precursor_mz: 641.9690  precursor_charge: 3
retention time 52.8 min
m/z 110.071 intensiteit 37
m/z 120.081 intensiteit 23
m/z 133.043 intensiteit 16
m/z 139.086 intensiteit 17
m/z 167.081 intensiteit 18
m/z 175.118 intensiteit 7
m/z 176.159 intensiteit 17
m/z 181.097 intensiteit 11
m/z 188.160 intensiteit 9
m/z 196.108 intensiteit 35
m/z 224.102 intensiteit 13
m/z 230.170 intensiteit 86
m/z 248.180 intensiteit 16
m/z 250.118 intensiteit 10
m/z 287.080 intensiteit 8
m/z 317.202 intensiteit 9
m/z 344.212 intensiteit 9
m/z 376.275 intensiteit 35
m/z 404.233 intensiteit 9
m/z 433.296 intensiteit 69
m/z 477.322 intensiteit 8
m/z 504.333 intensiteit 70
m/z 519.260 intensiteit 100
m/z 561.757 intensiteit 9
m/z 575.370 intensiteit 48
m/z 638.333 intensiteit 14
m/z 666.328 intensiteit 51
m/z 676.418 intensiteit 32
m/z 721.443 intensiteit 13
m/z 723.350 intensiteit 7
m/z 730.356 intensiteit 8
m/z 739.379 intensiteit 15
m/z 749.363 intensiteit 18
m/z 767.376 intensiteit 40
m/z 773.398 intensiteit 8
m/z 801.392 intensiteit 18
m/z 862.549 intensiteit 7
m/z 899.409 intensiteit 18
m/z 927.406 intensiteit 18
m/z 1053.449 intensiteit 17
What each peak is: {"376.275": "y1", "433.296": "y2", "504.333": "y3", "575.370": "y4", "676.418": "y5", "317.202": "b1", "404.233": "b2", "519.260": "b3", "666.328": "b4", "767.376": "b5", "927.406": "b6", "749.363": "b5-18", "1053.449": "b8-98", "638.333": "a4", "739.379": "a5", "899.409": "a6", "120.081": "immonium F", "133.043": "immonium C(cam)", "230.170": "cleaved tag"}
Top hit: [TMT6plex]-SSDFTC[Carbamidomethyl]GS[Phospho]PTAAGK[TMT6plex], 0.99
Mods: a TMT 6/10/11-plex tag on the N-terminus, carbamidomethylation on C6, phosphorylation on S8 and a TMT 6/10/11-plex tag on K14
Chemical formula: C72[13C]8H129N18[15N]2O30PS
Mass error: +0.0 ppm
Share of listed intensity explained: 71%
Cleavages seen: 11 of 13
Organism: Homo sapiens
Neutral mass: 1922.885 Da
Peptide ends: one end was not made by the enzyme
Stretches of unproven order: G7-P9

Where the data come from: Source organism: Homo sapiens. Conditions of this sample: strain: KKU-100; material: biliary tract cancer cells; extract: IMAC phosphopeptide enrichment. Digestion was done with trypsin. Data were collected on Q Exactive.